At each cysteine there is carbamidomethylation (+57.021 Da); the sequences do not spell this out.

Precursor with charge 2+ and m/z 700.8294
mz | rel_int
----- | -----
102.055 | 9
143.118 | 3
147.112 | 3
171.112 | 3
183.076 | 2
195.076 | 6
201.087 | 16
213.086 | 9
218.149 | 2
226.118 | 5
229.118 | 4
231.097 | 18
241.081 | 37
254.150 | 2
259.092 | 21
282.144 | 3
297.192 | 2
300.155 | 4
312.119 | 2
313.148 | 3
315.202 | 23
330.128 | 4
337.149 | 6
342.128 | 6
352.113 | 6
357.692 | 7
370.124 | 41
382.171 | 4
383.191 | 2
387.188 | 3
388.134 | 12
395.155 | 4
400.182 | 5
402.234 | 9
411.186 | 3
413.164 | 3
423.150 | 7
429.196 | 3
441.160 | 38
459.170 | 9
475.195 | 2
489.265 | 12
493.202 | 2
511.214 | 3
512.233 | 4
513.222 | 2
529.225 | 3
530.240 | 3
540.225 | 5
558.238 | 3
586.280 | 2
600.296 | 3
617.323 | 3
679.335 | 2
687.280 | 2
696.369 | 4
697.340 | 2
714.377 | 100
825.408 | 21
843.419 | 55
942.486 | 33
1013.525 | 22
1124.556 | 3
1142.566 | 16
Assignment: EEEAVEPQSSPAK
Certainty: 99%
Intensity explained: 87%
Bonds covered: 11 of 12
Precursor neutral mass: 1399.644 Da
Fragment ions: 102.055 [a1] | 143.118 [internal-AV-CO] | 147.112 [y1] | 171.112 [internal-AV] | 183.076 [internal-EA-H2O] | 201.087 [internal-EA] | 218.149 [y2] | 226.118 [internal-PQ] | 229.118 [internal-VE] | 231.097 [a2] | 241.081 [b2-H2O] | 259.092 [b2] | 282.144 [internal-EAV-H2O] | 297.192 [y3-H2O] | 300.155 [internal-EAV] | 312.119 [internal-EEA-H2O] | 313.148 [internal-PQS] | 315.202 [y3] | 330.128 [internal-EEA] | 357.692 [y7++] | 370.124 [b3-H2O] | 388.134 [b3] | 400.182 [internal-PQSS] | 402.234 [y4] | 429.196 [internal-EEAV] | 441.160 [b4-H2O] | 459.170 [b4] | 489.265 [y5] | 540.225 [b5-H2O] | 558.238 [b5] | 600.296 [y6-NH3] | 617.323 [y6] | 687.280 [b6] | 696.369 [y7-H2O] | 714.377 [y7] | 825.408 [y8-H2O] | 843.419 [y8] | 942.486 [y9] | 1013.525 [y10] | 1124.556 [y11-H2O] | 1142.566 [y11]

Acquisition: The sample: run type: standard. Fragmented by HCD. Material: synthetic peptides.